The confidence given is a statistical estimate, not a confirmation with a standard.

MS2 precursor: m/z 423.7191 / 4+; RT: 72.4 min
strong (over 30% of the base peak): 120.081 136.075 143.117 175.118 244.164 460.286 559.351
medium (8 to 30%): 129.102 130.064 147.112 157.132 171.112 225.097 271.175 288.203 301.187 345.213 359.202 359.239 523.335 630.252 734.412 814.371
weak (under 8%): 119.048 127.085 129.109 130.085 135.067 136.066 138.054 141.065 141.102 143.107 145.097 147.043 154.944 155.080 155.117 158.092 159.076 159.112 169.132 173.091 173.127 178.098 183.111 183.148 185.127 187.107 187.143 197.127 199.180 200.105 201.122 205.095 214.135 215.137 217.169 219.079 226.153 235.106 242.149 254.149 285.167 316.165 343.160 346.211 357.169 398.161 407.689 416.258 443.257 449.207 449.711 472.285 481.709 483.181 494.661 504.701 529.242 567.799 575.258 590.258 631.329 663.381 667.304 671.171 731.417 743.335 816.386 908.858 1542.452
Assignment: FSHEEIAM[Oxidation]ATVTALR, probability 90%
Modifications: oxidation on M8
Monoisotopic mass: 1690.8349 Da
Matched intensity: 35%
Cleavages seen: 9 of 14
Source protein: Fructose-bisphosphate aldolase A (ALDOA, P04075)
Residues: 244-258
Neutral mass: 1690.847 Da
Peak assignments: imm F at 120.081, y1-NH3 at 158.092, y1 at 175.118, b2 at 235.106, y2-NH3 at 271.175, y2 at 288.203, y3 at 359.239, b7(2+) at 407.689, y4-NH3 at 443.257, y4 at 460.286, int SHEE at 483.181, y5 at 559.351, b5 at 630.252, b12(2+) at 667.304, b6 at 743.335, b7 at 814.371

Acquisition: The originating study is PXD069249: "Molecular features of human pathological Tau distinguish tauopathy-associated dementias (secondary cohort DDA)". Organism(s): Homo sapiens. Experimental condition: material: brain tissue, Brodmann area 39; extract: sarkosyl-insoluble fraction; clinical group: progressive supranuclear palsy. Digestion of the proteins employed trypsin. MS/MS on Q Exactive HF, fragmentation by HCD.